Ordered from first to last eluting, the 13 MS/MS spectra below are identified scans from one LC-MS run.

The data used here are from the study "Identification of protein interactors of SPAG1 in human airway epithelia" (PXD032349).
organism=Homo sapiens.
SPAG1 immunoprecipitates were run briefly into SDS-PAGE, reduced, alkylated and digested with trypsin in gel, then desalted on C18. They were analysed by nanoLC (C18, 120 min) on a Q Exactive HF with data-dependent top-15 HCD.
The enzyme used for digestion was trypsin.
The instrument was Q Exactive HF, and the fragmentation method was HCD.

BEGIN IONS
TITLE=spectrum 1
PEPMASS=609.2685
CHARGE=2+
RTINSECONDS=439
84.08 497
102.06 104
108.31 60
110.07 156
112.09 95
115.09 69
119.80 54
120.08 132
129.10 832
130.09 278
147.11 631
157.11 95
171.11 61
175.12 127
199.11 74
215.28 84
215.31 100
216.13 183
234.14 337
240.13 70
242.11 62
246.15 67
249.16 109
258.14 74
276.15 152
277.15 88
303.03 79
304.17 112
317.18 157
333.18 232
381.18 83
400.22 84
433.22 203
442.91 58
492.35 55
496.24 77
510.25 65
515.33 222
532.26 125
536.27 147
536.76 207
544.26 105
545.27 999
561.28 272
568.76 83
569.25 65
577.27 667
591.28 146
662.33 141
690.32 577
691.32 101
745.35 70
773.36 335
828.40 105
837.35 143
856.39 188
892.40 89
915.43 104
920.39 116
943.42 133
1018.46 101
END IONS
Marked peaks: 147.11 (y1 +K) | 234.14 (y2 +S) | 381.18 (y3 +M(ox)) | 304.17 (b2 +RF) | 433.22 (b3 +E) | 561.28 (b4 +Q) | 690.32 (b5 +E) | 837.35 (b6 +M(ox)) | 129.10 (y1-H2O) | 130.09 (y1-NH3) | 216.13 (y2-H2O) | 317.18 (y3-CH4SO) | 544.26 (b4-NH3) | 773.36 (b6-CH4SO) | 920.39 (b7-CH4SO) | 577.27 (prec-CH4SO++) | 84.08 (imm(K-NH3)) | 102.06 (imm(E)) | 112.09 (imm(R-NH3)) | 120.08 (imm(F))
Proposed peptides:
  RFEQEM(ox)M(ox)SK (99%)
Mods: oxidation on M6 and oxidation on M7
Elemental formula: C49H80N14O18S2
Measured neutral mass: 1216.522 Da

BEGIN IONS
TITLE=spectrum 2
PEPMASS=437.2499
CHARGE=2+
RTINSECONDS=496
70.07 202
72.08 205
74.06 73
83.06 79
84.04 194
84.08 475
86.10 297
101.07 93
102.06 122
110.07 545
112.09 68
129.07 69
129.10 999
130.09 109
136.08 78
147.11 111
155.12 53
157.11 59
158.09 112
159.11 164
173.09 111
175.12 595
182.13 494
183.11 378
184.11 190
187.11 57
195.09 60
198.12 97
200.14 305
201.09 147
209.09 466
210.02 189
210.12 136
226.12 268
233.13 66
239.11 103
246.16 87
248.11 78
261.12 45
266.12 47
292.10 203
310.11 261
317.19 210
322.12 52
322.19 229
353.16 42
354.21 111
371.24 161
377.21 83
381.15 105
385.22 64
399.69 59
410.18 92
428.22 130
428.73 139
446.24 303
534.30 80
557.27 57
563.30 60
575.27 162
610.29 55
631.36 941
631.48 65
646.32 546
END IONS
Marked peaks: 175.12 (y1 +R) | 371.24 (y3 +PV) | 534.30 (y4 +Y) | 631.36 (y5 +P) | 157.11 (y1-H2O) | 158.09 (y1-NH3) | 354.21 (y3-NH3) | 226.12 (b2-NH3) | 322.19 (b3-H2O) | 70.07 (imm(P)) | 72.08 (imm(V)) | 84.08 (imm(K-NH3)) | 112.09 (imm(R-NH3)) | 136.08 (imm(Y))
Proposed peptides:
  NKPYPVR (85%)
Mods: none
Elemental formula: C40H64N12O10
Measured neutral mass: 872.485 Da
Probably mixed in: QVAEEAAR/2 at m/z 437.23, with 246.16 (y2) | 317.19 (y3) | 446.24 (y4) | 575.27 (y5) | 646.32 (y6)

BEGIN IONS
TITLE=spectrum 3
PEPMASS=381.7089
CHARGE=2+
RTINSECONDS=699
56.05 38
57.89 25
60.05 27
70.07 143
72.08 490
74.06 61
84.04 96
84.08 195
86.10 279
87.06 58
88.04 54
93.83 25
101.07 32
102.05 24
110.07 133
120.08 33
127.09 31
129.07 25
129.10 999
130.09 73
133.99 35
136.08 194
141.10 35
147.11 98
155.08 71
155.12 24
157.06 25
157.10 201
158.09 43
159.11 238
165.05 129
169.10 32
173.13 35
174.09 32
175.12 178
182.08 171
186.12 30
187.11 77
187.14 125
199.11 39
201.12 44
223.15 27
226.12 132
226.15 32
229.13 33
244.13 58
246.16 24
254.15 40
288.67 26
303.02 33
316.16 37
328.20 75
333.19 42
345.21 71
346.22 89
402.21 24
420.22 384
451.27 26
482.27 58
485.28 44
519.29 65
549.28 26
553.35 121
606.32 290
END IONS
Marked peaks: 175.12 (y1 +R) | 246.16 (y2 +A) | 333.19 (y3 +S) | 420.22 (y4 +S) | 519.29 (y5 +V) | 606.32 (y6 +S) | 157.10 (b2 +GV) | 244.13 (b3 +S) | 158.09 (y1-NH3) | 229.13 (y2-NH3) | 316.16 (y3-NH3) | 402.21 (y4-H2O) | 226.12 (b3-H2O) | 129.10 (a2) | 159.11 (internal-VS-CO) | 169.10 (internal-VS-H2O) | 187.11 (internal-VS) | 60.05 (imm(S)) | 72.08 (imm(V))
Proposed peptides:
  GVSVSSAR (99%)
Mods: none
Elemental formula: C30H55N11O12
Measured neutral mass: 761.403 Da

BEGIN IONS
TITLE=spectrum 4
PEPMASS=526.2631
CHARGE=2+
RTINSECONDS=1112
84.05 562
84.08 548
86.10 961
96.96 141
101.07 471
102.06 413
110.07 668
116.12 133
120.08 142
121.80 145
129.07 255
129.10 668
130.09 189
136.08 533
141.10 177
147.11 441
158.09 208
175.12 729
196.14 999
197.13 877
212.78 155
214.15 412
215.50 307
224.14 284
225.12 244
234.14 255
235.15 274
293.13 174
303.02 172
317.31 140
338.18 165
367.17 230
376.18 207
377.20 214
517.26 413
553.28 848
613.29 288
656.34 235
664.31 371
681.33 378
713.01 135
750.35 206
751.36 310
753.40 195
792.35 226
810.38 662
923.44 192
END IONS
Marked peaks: 175.12 (y1 +R) | 338.18 (y2 +Y) | 553.28 (y4 +TN) | 681.33 (y5 +Q) | 810.38 (y6 +E) | 923.44 (y7 +L) | 158.09 (y1-NH3) | 664.31 (y5-NH3) | 792.35 (y6-H2O) | 224.14 (b2-H2O) | 225.12 (b2-NH3) | 101.07 (a1) | 214.15 (a2) | 517.26 (prec-H2O++) | 84.05 (imm(E-H2O)) | 86.10 (imm(L/I)) | 102.06 (imm(E)) | 136.08 (imm(Y))
Proposed peptides:
  QLEQTNYR (99%)
Mods: none
Elemental formula: C44H70N14O16
Measured neutral mass: 1050.512 Da

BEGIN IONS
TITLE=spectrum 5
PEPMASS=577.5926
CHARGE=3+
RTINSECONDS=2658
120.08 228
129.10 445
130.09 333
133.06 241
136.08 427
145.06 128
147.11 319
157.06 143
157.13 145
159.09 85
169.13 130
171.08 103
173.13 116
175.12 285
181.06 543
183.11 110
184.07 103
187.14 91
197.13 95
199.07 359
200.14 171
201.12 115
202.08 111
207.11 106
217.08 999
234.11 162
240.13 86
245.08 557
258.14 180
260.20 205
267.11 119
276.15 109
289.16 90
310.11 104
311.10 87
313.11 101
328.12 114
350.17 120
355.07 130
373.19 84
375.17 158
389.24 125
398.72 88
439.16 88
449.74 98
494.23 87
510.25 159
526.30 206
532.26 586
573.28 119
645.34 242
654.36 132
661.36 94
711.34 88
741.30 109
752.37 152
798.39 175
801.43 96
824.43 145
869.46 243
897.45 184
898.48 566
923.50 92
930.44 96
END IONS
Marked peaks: 147.11 (y1 +K) | 276.15 (y2 +E) | 389.24 (y3 +L) | 526.30 (y4 +H) | 654.36 (y5 +Q) | 801.43 (y6 +F) | 898.48 (y7 +P) | 449.74 (y7++) | 245.08 (b2 +DE) | 129.10 (y1-H2O) | 130.09 (y1-NH3) | 258.14 (y2-H2O) | 217.08 (a2) | 184.07 (internal-SGG-H2O) | 202.08 (internal-SGG) | 373.19 (internal-PFQ) | 752.37 (internal-PFQHLE) | 120.08 (imm(F))
Proposed peptides:
  DEESGGGSNPFQHLEK (99%)
Mods: none
Elemental formula: C72H107N21O29
Measured neutral mass: 1729.756 Da

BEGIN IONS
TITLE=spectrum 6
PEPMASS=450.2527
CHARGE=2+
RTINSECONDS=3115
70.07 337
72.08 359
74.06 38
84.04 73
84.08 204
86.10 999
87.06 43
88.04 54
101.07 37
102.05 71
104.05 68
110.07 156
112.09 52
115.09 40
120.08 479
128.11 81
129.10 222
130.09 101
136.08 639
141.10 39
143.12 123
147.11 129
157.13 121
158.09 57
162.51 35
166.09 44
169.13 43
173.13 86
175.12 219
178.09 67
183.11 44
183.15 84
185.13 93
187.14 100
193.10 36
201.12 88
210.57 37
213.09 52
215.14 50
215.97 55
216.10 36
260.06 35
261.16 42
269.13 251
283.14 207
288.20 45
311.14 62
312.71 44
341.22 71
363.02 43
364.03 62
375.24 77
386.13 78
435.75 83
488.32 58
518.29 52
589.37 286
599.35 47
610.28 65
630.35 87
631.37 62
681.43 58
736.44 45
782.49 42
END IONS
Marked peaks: 175.12 (y1 +R) | 375.24 (y3 +VT) | 488.32 (y4 +L) | 589.37 (y5 +T) | 736.44 (y6 +F) | 311.14 (b2 +YF) | 158.09 (y1-NH3) | 283.14 (a2) | 173.13 (internal-VT-CO) | 183.11 (internal-VT-H2O) | 187.14 (internal-TL-CO) | 201.12 (internal-VT) | 215.14 (internal-TL) | 72.08 (imm(V)) | 74.06 (imm(T)) | 86.10 (imm(L/I)) | 112.09 (imm(R-NH3)) | 120.08 (imm(F)) | 136.08 (imm(Y))
Proposed peptides:
  YFTLVTR (99%)
Mods: none
Elemental formula: C43H66N10O11
Measured neutral mass: 898.491 Da

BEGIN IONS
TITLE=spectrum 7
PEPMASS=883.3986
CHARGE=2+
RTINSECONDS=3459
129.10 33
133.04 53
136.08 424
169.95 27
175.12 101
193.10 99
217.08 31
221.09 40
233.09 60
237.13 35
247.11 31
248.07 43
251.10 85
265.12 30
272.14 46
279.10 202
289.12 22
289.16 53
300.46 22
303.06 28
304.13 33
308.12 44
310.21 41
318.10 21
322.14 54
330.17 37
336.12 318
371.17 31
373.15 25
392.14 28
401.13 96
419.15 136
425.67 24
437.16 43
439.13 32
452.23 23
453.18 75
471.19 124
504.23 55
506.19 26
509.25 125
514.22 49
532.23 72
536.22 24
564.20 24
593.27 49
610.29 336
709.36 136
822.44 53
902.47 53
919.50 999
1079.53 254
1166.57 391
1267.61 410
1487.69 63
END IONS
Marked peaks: 175.12 (y1 +R) | 289.16 (y2 +N) | 452.23 (y3 +Y) | 509.25 (y4 +G) | 610.29 (y5 +T) | 709.36 (y6 +V) | 822.44 (y7 +L) | 919.50 (y8 +P) | 1079.53 (y9 +C(cam)) | 1166.57 (y10 +S) | 1267.61 (y11 +T) | 1487.69 (y13 +GY) | 279.10 (b2 +YD) | 336.12 (b3 +G) | 272.14 (y2-NH3) | 593.27 (y5-NH3) | 902.47 (y8-NH3) | 251.10 (a2) | 308.12 (a3) | 193.10 (internal-GY-CO) | 221.09 (internal-GY) | 247.11 (internal-YT-H2O) | 248.07 (internal-SC(cam)) | 265.12 (internal-YT) | 304.13 (internal-GYT-H2O) | 310.21 (internal-PLV) | 322.14 (internal-GYT) | 371.17 (internal-C(cam)PL) | 437.16 (internal-DGYT) | 133.04 (imm(C(cam))) | 136.08 (imm(Y))
Proposed peptides:
  YDGYTSC(cam)PLVTGYNR (99%)
Mods: carbamidomethylation on C7
Elemental formula: C77H112N20O26S
Measured neutral mass: 1764.783 Da

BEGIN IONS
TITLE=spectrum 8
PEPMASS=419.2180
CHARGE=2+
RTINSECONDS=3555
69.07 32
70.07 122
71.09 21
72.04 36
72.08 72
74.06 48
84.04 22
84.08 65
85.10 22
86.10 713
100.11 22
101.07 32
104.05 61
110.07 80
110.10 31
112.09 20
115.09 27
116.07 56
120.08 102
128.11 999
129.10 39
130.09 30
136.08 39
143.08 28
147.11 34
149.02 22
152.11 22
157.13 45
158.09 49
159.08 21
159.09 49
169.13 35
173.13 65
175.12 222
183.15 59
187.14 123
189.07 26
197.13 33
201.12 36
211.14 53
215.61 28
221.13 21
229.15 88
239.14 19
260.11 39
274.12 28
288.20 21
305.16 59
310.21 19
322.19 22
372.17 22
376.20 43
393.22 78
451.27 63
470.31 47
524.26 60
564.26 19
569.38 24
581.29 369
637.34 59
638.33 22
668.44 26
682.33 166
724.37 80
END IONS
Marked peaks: 175.12 (y1 +R) | 322.19 (y2 +F) | 393.22 (y3 +A) | 524.26 (y4 +M) | 637.34 (y5 +L) | 158.09 (y1-NH3) | 305.16 (y2-NH3) | 376.20 (y3-NH3) | 84.04 (imm(E-H2O)) | 86.10 (imm(L/I)) | 104.05 (imm(M)) | 112.09 (imm(R-NH3)) | 120.08 (imm(F))
Proposed peptides:
  EALMAFR (90%)
Mods: none
Elemental formula: C37H60N10O10S
Measured neutral mass: 836.421 Da

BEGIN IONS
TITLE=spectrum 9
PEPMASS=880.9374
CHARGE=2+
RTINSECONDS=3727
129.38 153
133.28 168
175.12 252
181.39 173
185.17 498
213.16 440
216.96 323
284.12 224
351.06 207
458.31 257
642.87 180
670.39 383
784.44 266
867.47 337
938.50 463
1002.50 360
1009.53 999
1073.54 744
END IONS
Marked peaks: 175.12 (y1 +R) | 458.31 (y4 +AVL) | 670.39 (y6 +PD) | 1002.50 (y9 +AM(ox)N) | 1073.54 (y10 +A) | 213.16 (b2 +LV) | 867.47 (y8-CH4SO) | 185.17 (a2) | 284.12 (internal-PDA)
Proposed peptides:
  LVTDC(cam)VAAM(ox)NPDAVLR (90%)
Mods: carbamidomethylation on C5 and oxidation on M9
Elemental formula: C73H125N21O25S2
Measured neutral mass: 1759.860 Da

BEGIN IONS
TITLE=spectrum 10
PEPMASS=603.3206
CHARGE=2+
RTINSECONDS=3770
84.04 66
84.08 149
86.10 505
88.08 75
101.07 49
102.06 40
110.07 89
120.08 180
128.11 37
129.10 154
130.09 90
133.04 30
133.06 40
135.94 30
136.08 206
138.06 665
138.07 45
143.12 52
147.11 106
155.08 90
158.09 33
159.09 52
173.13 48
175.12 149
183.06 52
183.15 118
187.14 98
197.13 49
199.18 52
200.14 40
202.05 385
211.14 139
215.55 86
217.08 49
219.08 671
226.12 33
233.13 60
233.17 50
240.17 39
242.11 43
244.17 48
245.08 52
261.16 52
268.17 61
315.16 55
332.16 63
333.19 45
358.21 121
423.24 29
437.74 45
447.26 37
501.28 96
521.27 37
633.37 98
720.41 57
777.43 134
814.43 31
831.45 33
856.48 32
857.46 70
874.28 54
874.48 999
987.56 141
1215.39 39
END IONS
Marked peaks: 175.12 (y1 +R) | 423.24 (y3 +FT) | 633.37 (y5 +PL) | 720.41 (y6 +S) | 777.43 (y7 +G) | 874.48 (y8 +P) | 437.74 (y8++) | 987.56 (y9 +L) | 219.08 (b2 +AM(ox)) | 332.16 (b3 +L) | 158.09 (y1-NH3) | 856.48 (y8-H2O) | 857.46 (y8-NH3) | 155.08 (b2-CH4SO) | 268.17 (b3-CH4SO) | 183.15 (internal-LP-CO) | 211.14 (internal-LP) | 233.17 (internal-LF-CO) | 242.11 (internal-PGS) | 261.16 (internal-LF) | 358.21 (internal-PLF) | 86.10 (imm(L/I)) | 120.08 (imm(F))
Proposed peptides:
  AM(ox)LPGSPLFTR (99%)
Mods: oxidation on M2
Elemental formula: C54H88N14O15S
Measured neutral mass: 1204.627 Da

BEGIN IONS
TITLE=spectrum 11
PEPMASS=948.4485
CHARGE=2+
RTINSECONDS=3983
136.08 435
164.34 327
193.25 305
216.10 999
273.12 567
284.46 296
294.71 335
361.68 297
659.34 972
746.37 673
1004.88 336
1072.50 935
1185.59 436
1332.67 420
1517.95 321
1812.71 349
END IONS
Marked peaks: 659.34 (y6) | 746.37 (y7 +S) | 1072.50 (y9 +YY) | 1185.59 (y10 +I) | 1332.67 (y11 +F) | 216.10 (b2 +NT) | 273.12 (b3 +G) | 136.08 (imm(Y))
Proposed peptides:
  NTGYQFIYYSPENTAK (90%)
Mods: none
Elemental formula: C87H122N20O28
Measured neutral mass: 1894.882 Da

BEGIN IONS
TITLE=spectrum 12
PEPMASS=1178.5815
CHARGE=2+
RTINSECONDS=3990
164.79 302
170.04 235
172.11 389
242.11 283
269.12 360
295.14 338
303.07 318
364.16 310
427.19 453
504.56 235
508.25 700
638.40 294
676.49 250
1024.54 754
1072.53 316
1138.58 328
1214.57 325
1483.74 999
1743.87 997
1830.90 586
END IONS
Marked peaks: 638.40 (y6) | 1024.54 (y10) | 1138.58 (y11 +N) | 1483.74 (y14 +PTF) | 1743.87 (y16 +PY) | 1830.90 (y17 +S) | 269.12 (b4) | 427.19 (b6 +SA) | 508.25 (b7-H2O) | 242.11 (internal-PGS)
Proposed peptides:
  GGPGSAVSPYPTFNPSSDVAALHK (90%)
Mods: none
Elemental formula: C105H158N28O34
Measured neutral mass: 2355.148 Da

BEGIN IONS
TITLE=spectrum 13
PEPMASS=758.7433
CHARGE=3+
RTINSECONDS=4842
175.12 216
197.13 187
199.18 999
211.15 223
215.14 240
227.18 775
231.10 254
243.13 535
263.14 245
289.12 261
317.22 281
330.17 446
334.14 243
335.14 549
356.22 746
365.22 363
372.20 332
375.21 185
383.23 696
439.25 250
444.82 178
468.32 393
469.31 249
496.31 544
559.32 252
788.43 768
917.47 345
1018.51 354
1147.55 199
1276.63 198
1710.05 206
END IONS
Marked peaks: 317.22 (y3 +GIK) | 559.32 (y5 +NQ) | 788.43 (y7 +TQ) | 917.47 (y8 +E) | 1018.51 (y9 +T) | 1147.55 (y10 +E) | 227.18 (b2 +LL) | 356.22 (b3 +E) | 469.31 (b4 +I) | 199.18 (a2) | 197.13 (internal-IT-H2O) | 215.14 (internal-IT) | 231.10 (internal-ET) | 243.13 (internal-LE)
Proposed peptides:
  LLEIITTTIEETETQNQGIK (90%)
Mods: none
Elemental formula: C98H168N24O37
Measured neutral mass: 2273.208 Da